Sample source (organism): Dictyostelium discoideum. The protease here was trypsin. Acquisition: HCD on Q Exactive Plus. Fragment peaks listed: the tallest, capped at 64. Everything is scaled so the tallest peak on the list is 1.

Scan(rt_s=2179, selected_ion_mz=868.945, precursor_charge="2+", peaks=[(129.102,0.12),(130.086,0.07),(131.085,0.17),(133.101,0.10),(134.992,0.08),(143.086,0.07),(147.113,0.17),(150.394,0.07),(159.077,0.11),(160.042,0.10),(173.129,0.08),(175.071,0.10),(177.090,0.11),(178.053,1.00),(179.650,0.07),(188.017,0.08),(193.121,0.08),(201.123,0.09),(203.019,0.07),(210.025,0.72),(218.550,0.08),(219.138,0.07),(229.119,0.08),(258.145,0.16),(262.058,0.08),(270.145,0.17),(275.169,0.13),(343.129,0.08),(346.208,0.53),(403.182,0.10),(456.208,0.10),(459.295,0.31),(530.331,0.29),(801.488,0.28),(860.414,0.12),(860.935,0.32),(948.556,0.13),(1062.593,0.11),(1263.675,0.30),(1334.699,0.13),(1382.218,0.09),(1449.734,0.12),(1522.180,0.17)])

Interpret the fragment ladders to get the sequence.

The neutral mass calculated from the precursor m/z 868.945 and charge 2+ is 1735.875 Da.

y series, reading in from the C-terminus, initial value water plus a proton (19.018):
y1 147.113: +128.095 = K
y2 275.169: +128.056 = Q
y3 346.208: +71.039 = A
y4 459.295: +113.087 = L/I
y5 530.331: +71.036 = A
y? 801.488: +271.157 = an unread stretch
y? 948.556: +147.068 = F
y? 1062.593: +114.037 = N
y? 1263.675: +201.082 = tentatively N + S, order unknown
y? 1334.699: +71.024 = A
y? 1449.734: +115.035 = D
Final y -> MH+: 287.15 = tentatively M + R, order unknown

b ladder as read from the N-terminus, with a proton (1.007) as the base:
b2 175.071: +174.064 = possibly S + S
b4 403.182: +228.111 = tentatively D + L/I, or E + V, or M + P, order unknown

Joining the ladders at b 175.071 and y 1449.734: 113.09 = L/I

That gives [gap 174.064]LDA[gap 201.082]NF[gap 271.157]ALAQK; these steps do not settle the rest. I and L are not distinguished.

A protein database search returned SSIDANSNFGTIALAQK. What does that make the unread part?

174.064 = SS (calculated 174.064)
201.082 = NS (calculated 201.075)
271.157 = GTI (calculated 271.153)
The whole peptide comes to 1735.874 Da, against 1735.875 measured.

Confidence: very strong, 99%
Marked peaks: 129.102 = y(1)-H2O, 130.086 = y(1)-NH3, 147.113 = y(1), 159.077 = int(GT), 173.129 = int(SI-CO), 175.071 = b(2), 201.123 = int(SI), 229.119 = int(ID), 258.145 = y(2)-NH3, 270.145 = b(3)-H2O, 275.169 = y(2), 346.208 = y(3), 403.182 = b(4), 456.208 = b(5)-H2O, 459.295 = y(4), 530.331 = y(5), 801.488 = y(8), 948.556 = y(9), 1062.593 = y(10), 1263.675 = y(12), 1334.699 = y(13), 1449.734 = y(14)